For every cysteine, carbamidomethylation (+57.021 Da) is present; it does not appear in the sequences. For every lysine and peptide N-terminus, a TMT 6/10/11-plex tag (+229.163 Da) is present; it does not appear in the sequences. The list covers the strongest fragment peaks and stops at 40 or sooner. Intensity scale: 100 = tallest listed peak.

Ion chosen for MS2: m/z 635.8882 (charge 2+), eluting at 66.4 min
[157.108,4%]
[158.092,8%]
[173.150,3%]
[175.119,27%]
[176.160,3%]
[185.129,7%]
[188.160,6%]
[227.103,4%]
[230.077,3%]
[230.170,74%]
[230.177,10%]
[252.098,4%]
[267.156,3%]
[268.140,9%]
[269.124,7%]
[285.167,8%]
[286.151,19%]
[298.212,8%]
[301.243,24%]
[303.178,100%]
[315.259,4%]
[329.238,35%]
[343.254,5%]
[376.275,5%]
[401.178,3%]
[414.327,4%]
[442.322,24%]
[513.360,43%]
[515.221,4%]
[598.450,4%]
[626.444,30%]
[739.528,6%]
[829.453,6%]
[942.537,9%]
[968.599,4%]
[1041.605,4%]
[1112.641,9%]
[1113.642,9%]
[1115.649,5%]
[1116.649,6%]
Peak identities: [(175.119, "y1 +R"), (303.178, "y2 +Q"), (829.453, "y7"), (942.537, "y8 +I"), (329.238, "b1 +V"), (442.322, "b2 +I"), (513.360, "b3 +A"), (626.444, "b4 +L"), (739.528, "b5 +I"), (968.599, "b7 +ND"), (157.108, "y1-H2O"), (158.092, "y1-NH3"), (285.167, "y2-H2O"), (286.151, "y2-NH3"), (401.178, "y3-NH3"), (515.221, "y4-NH3"), (301.243, "a1"), (414.327, "a2"), (598.450, "a4"), (185.129, "int. IA"), (230.077, "int. ND"), (298.212, "int. IAL"), (230.170, "cleaved tag")]
Plausible peptides:
  VIALINDQR | 0.99
Modified residues: only the fixed ones
Elemental formula: C53[13C]4H100N15[15N]O16
Intensity explained: 82%
Backbone bonds with an ion: 7 of 8
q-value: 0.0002
Protein match: Amyloid beta precursor like protein 1 (Aplp1, Q03157)
Location: 384-392
Observed mass: 1269.762 Da
Residues whose order the peaks leave open: N6-D7

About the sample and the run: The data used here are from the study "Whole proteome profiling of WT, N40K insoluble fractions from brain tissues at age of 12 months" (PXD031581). The sample was sourced from Mus musculus. Conditions of this sample: run type: fraction series; material: hippocampus; time: 12 months of age; extract: RIPA-insoluble fraction (8 M urea, 2% SDS); tmt mix: wild type and N40K transgenic; fraction: 25. enzyme=trypsin. The peptide ions were fragmented by HCD; the mass spectrometer was Q Exactive HF.